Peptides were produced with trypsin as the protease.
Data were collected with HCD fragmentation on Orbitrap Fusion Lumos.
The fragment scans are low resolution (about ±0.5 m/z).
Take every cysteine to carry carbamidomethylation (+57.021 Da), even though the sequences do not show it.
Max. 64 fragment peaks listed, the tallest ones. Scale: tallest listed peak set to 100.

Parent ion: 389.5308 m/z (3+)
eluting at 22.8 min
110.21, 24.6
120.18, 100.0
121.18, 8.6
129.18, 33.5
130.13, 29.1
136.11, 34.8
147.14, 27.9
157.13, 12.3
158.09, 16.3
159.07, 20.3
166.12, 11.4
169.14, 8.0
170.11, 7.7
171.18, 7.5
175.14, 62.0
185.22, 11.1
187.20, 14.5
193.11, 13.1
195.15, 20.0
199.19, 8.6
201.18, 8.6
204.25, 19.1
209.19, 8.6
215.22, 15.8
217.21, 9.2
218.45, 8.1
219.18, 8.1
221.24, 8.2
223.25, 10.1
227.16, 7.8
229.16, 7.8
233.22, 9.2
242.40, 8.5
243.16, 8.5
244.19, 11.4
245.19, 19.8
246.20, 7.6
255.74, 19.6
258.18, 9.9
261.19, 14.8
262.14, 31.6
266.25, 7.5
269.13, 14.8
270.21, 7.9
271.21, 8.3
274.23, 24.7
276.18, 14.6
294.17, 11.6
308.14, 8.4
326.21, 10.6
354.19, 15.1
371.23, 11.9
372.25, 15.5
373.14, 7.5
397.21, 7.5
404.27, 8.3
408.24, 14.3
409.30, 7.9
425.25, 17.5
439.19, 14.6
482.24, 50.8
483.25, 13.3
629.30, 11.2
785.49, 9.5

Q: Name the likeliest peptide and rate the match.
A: LMHGVFGYSR 99%

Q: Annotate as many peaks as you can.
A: y(1) = 175.14; y(2) = 262.14; y(3) = 425.25; y(4) = 482.24; y(5) = 629.30; y(7) = 785.49; b(2) = 245.19; b(4) = 439.19; y(1)-H2O = 157.13; y(1)-NH3 = 158.09; y(2)-H2O = 244.19; y(3)-NH3 = 408.24; b(2)-H2O = 227.16; a(3) = 354.19; immonium H = 110.21; immonium F = 120.18; immonium Y = 136.11; y(4) isotope = 483.25

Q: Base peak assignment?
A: At m/z 120.18 the ion is immonium F, which denotes the immonium ion of phenylalanine.